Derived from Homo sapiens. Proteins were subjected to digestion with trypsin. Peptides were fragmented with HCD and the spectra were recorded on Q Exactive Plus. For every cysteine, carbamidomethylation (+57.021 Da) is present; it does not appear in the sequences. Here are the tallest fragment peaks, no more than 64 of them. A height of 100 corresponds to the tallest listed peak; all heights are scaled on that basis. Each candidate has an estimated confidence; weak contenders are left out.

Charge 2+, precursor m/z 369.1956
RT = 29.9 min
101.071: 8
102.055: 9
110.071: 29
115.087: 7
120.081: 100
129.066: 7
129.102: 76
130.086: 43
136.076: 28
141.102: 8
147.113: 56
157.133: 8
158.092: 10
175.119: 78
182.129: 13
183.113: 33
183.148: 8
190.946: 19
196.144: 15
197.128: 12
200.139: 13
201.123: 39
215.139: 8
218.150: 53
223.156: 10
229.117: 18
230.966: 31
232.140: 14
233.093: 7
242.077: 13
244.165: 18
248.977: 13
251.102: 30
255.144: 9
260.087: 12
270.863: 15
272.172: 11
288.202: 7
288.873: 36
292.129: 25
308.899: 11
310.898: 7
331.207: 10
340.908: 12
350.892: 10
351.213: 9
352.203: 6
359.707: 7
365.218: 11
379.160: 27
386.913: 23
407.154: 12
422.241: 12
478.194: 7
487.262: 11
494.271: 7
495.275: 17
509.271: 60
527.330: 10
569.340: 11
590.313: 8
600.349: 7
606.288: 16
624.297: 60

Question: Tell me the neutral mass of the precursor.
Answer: 736.377 Da, i.e. (m/z − 1.00728) × 2.

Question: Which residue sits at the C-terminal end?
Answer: It is lysine (K).

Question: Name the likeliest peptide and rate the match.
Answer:
1. LDSGFAK, probability 99%

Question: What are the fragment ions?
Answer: {"120.081": "immonium F", "129.102": "y1-H2O", "509.271": "y5", "624.297": "y6", "147.113": "y1", "218.150": "y2", "130.086": "y1-NH3", "201.123": "a2", "292.129": "SGF internal", "229.117": "b2", "606.288": "y6-H2O", "242.077": "DSG-H2O internal", "200.139": "y2-H2O", "422.241": "y4", "260.087": "DSG internal", "407.154": "DSGF internal", "365.218": "y3"}

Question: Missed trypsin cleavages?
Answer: None.